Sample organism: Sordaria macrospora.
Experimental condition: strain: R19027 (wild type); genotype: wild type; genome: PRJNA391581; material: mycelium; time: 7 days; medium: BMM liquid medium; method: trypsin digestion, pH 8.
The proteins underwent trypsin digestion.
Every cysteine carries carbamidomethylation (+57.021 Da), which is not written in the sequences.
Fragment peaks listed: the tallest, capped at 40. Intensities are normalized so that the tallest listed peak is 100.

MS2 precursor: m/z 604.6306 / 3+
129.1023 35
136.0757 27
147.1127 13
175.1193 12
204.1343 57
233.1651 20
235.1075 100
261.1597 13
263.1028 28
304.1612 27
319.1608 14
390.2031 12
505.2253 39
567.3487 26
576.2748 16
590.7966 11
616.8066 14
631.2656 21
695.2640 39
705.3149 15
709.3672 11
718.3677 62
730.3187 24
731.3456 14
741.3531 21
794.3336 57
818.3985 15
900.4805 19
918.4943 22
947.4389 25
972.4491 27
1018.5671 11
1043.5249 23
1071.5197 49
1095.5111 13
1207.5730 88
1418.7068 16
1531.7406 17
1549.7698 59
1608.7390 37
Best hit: DFNPDRLNVHVGEDGK
P(correct): 99%
Modified residues: none
Matched intensity: 51%
Bonds covered: 8 of 15
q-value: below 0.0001
Protein match: Proteinase inhibitor I78 (SMACR_03762, A0A8S8ZMD2)
Position in protein: 60-75
Taxon: Sordaria macrospora
Fragment ions: y1-H2O (129.1023), y1 (147.1127), y2 (204.1343), a2 (235.1075), b2 (263.1028), y3 (319.1608), y5 (505.2253), y13-H2O(2+) (709.3672), y13(2+) (718.3677), y7 (741.3531), b8 (972.4491), a9 (1043.5249), b9 (1071.5197), y13-NH3 (1418.7068), y14 (1549.7698), b14 (1608.7390)
Probably mixed in: KPEVLYSTVVEM(ox)DER (3+, m/z 604.30): y1 (175.1193), y2 (304.1612), b5 (567.3487), y5 (695.2640), y6 (794.3336), b8 (918.4943)